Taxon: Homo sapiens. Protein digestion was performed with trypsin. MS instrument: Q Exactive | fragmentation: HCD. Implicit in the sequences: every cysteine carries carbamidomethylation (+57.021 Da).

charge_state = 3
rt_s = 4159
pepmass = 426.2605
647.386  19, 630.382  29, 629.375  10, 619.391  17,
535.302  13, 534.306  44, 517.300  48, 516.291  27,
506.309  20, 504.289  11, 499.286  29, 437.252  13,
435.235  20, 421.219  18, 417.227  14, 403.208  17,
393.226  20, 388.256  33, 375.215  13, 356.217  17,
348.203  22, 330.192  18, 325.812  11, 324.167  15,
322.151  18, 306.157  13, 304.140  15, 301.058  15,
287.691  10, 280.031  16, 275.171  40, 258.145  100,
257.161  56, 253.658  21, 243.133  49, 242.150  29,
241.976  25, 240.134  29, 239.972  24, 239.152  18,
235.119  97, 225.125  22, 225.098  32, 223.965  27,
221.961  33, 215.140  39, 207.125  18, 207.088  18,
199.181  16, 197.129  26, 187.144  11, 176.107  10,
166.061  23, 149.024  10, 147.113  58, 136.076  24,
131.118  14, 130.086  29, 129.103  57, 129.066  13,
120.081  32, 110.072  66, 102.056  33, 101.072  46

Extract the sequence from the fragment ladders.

Taking the precursor at m/z 426.2605 with its charge of 3+, we get a neutral mass of 1275.760 Da.

y ladder from the C-terminus, baseline water + proton = 19.018:
y1 147.113: +128.095 = K
y2 275.171: +128.058 = Q
y3 388.256: +113.085 = L/I
y4 517.300: +129.044 = E
y5 630.382: +113.082 = L/I
Interval from the last y ion to the full peptide (MH+): 646.38 = a stretch that the mass alone does not identify

The b-ion series, read from the N-terminus, with a start of 1.007 (one proton):
b ion 348.203: +347.196 = a stretch that the mass alone does not identify
b ion 435.235: +87.032 = S
b ion 534.306: +99.071 = V
b ion 647.386: +113.080 = L/I

These steps get as far as [gap 347.196]SVLLELQK, leaving the gaps open. I and L are not distinguished.

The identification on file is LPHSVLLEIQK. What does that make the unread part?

LPH weighs 347.196, for the gap of 347.196.
Total: 1275.755 Da calculated, 1275.760 Da from the precursor.

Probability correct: 99%
Fragment matches:
* 147.11 = y1
* 275.17 = y2
* 388.26 = y3
* 517.30 = y4
* 630.38 = y5
* 348.20 = b3
* 435.24 = b4
* 534.31 = b5
* 647.39 = b6
* 129.10 = y1-H2O
* 130.09 = y1-NH3
* 257.16 = y2-H2O
* 258.15 = y2-NH3
* 499.29 = y4-H2O
* 330.19 = b3-H2O
* 417.23 = b4-H2O
* 516.29 = b5-H2O
* 629.38 = b6-H2O
* 506.31 = a5
* 619.39 = a6
* 304.14 = int(PHS-H2O)
* 306.16 = int(HSV-H2O)
* 322.15 = int(PHS)
* 324.17 = int(HSV)
* 356.22 = int(LLE)
* 421.22 = int(PHSV)
* 437.25 = int(HSVL)
* 101.07 = imm. Q
* 102.06 = imm. E
* 110.07 = imm. H